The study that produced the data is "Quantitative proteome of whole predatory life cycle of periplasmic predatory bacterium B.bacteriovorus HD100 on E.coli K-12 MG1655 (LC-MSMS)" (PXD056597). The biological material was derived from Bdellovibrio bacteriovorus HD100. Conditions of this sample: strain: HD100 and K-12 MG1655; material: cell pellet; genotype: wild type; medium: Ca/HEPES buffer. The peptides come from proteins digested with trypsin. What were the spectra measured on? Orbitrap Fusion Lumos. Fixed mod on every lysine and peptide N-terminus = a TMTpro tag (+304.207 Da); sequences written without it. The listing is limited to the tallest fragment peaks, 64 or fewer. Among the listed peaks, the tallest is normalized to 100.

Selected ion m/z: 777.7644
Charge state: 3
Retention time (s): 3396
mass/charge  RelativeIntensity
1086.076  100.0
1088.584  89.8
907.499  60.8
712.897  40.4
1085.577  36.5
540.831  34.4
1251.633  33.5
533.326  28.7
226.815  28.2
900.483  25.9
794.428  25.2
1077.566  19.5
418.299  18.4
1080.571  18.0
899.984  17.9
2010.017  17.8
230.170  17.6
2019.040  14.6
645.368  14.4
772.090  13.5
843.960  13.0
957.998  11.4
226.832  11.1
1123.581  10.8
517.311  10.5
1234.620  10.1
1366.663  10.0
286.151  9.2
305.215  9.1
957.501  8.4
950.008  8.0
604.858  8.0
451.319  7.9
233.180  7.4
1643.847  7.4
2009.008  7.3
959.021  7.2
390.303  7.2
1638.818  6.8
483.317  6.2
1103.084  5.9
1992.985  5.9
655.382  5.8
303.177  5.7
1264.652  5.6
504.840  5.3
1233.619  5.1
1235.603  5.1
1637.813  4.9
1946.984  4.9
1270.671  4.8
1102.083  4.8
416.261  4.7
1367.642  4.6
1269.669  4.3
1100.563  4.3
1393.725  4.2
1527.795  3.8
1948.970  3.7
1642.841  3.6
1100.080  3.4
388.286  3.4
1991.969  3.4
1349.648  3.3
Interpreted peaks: 907.499 is y7+ | 712.897 is b7++ | 540.831 is b4++ | 1251.633 is y10+ | 533.326 is b2+ | 900.483 is y12++ M+1 | 794.428 is b8++ | 418.299 is b1+ | 899.984 is y12++ | 645.368 is y5+ | 772.090 is parent-NH3+++ | 843.960 is b9++ | 957.998 is y13++ M+1 | 1123.581 is y9+ | 517.311 is y4+ | 1366.663 is y11+ | 286.151 is y2-NH3+ | 305.215 is cleaved tag | 957.501 is y13++ | 950.008 is b11-NH3++ | 604.858 is b5++ | 390.303 is a1+ | 483.317 is b3++ | 655.382 is b6++ | 303.177 is y2+ | 1233.619 is y10-H2O+ | 416.261 is y3+
Hits: {"LDKDQTDYVQTIQR": "firm"}
Calculated monoisotopic mass: 2330.2727 Da
Precursor error: -0.6 ppm
Explained intensity: 47%
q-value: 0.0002
Protein: histidine kinase (Bd3779, Q6MGY7)
Protein positions: 254-267
Observed mass: 2330.271 Da